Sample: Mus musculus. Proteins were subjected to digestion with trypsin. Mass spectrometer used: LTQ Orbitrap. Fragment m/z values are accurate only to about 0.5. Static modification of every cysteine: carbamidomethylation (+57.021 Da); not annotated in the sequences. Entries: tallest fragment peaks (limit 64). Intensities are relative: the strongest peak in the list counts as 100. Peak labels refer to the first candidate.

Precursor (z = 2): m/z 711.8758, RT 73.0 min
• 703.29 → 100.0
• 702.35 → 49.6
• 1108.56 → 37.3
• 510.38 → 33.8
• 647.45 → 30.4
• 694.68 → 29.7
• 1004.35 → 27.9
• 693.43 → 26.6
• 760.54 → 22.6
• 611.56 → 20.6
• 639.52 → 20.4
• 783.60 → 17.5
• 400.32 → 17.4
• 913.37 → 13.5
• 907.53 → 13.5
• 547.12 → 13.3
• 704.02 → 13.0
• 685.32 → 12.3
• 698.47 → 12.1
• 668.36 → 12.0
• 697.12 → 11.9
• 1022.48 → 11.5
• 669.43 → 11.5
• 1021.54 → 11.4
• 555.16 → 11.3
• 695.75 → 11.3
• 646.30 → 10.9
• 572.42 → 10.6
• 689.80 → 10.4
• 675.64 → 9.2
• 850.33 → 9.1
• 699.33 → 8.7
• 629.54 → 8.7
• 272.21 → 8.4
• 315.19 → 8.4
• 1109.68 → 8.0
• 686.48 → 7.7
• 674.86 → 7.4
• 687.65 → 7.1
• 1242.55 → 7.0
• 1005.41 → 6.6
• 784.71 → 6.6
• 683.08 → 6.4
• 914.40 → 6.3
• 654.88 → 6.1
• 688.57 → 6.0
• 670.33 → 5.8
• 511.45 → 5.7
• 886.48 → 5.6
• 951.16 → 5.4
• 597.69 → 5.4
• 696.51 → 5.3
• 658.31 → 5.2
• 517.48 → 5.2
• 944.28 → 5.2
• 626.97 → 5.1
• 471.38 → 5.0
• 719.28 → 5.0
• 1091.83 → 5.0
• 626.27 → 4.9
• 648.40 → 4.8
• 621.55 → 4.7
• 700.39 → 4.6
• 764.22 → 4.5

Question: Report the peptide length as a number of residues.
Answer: Its length is 12 residues.

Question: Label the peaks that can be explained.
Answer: 315.19 -> b3; 510.38 -> y4; 555.16 -> y9^2+; 611.56 -> y10^2+; 646.30 -> b6-NH3; 647.45 -> y5; 648.40 -> y5 isotope; 654.88 -> y11^2+; 703.29 -> prec-H2O^2+; 760.54 -> y6; 907.53 -> y7; 913.37 -> b8; 914.40 -> b8 isotope; 1021.54 -> y8; 1108.56 -> y9; 1109.68 -> y9 isotope; 1242.55 -> b11

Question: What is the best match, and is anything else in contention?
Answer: NSISNFLHSLER[Label:13C(6)] (99%)

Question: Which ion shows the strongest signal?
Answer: Assignment for m/z 703.29: prec-H2O^2+, i.e. the whole peptide after loss of water.

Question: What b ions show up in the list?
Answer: b3, b8 and b11.

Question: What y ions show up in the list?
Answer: y4, y5, y6, y7, y8, y9, y10 and y11.